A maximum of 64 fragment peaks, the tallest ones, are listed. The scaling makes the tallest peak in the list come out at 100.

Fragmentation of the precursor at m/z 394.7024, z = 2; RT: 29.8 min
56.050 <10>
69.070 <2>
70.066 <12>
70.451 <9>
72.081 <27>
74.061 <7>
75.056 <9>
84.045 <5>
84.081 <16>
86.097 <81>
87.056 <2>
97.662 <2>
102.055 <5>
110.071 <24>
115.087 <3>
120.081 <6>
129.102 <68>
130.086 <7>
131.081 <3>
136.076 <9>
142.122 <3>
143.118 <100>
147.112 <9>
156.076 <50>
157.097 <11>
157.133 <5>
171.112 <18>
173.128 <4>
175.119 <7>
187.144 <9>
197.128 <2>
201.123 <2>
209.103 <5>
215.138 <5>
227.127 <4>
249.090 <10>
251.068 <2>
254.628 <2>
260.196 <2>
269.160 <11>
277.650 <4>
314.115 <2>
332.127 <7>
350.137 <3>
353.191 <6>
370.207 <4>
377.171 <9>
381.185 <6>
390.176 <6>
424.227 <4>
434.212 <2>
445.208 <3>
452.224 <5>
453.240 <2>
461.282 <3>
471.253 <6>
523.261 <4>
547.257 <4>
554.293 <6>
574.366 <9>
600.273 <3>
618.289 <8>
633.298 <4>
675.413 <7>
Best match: GIM(+15.99)TTIH, about even / GLM(+15.99)TTIH, about even
Mass alone cannot separate the I and L versions.
Observed mass: 787.390 Da
Peak identities, taking the likeliest candidate:
* 143.118 = a2
* 86.097 = imm L/I
* 156.076 = y1
* 110.071 = imm H
* 171.112 = b2
* 269.160 = y2
* 249.090 = internal M(+15.99)T
* 187.144 = internal TI-28
* 618.289 = y5
* 332.127 = internal M(+15.99)TT-18
* 74.061 = imm T
* 554.293 = y5-64
* 471.253 = y4
* 215.138 = internal TI
* 370.207 = y3
* 227.127 = y4-18^2
* 350.137 = internal M(+15.99)TT
* 600.273 = y5-18
* 197.128 = internal TI-18
* 453.240 = y4-18

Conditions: Experimental condition: organism: Homo sapiens; material: dental calculus (archaeological). Digest: trypsin. Note that the data were acquired on Q Exactive Plus with HCD fragmentation.